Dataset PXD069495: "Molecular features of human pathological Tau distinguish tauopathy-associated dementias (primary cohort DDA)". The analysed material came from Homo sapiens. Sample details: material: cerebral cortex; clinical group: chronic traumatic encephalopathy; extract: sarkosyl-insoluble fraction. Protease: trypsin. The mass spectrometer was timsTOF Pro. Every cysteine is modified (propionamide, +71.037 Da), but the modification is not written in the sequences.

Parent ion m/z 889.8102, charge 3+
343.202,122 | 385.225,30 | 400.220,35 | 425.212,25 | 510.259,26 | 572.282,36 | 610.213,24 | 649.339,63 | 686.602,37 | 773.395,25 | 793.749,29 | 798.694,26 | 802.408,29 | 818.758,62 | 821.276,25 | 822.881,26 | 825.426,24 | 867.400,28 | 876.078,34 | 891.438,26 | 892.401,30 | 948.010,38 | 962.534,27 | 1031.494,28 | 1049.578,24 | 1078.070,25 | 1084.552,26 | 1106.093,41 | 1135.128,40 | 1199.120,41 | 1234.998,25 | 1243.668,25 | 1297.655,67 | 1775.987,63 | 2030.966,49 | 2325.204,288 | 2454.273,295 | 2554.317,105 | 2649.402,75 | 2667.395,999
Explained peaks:
mz,ion
773.395,y7
1297.655,y12
649.339,y12^2
1106.093,y21^2
2325.204,y23 +GG
2554.317,y26 +TGA
343.202,b4
400.220,b5 +G
948.010,b20^2
2667.395,precursor
Shortlist:
- LTGAGGGGCGITLLKPGLEQPEVEATK, 0.60